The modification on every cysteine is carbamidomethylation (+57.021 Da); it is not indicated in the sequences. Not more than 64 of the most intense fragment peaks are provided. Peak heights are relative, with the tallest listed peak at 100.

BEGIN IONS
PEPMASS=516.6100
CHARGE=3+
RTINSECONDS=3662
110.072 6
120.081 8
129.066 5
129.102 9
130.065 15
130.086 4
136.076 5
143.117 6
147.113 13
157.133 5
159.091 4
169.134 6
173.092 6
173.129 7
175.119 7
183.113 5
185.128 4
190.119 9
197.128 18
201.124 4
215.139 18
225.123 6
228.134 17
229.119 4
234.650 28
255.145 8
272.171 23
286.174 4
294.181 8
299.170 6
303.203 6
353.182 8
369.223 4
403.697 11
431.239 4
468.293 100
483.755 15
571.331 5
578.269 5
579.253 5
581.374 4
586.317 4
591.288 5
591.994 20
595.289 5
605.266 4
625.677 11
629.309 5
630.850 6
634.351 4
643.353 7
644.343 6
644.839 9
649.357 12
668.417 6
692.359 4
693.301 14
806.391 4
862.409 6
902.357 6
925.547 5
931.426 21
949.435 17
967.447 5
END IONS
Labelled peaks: 175.119 (y1), 272.171 (y2), 468.293 (y4), 234.650 (y4^2), 581.374 (y5), 925.547 (y9), 967.447 (b9), 255.145 (y2-17), 644.343 (y12-18^2), 644.839 (y12-17^2), 225.123 (b2-18), 353.182 (b3-18), 605.266 (b5-18), 862.409 (b8-18), 949.435 (b9-18), 215.139 (a2), 169.134 (int PV-28), 173.129 (int LS-28), 183.113 (int LS-18), 197.128 (int PV), 201.124 (int LS), 294.181 (int PVP), 110.072 (H immonium)
Best match: ELQN(deam)HSGLSIPVPR
ID confidence: 80%
Next best: ELQ(deam)NHSGLSIPVPR [5%]
Species: Homo sapiens

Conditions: Species: Homo sapiens. The sample: strain: U2OS; treatment: hydroxyurea; time: 2 h; extract: His10-SUMO-2 conjugate purification (denaturing). Digestion was done with trypsin. Precursor fragmentation: HCD.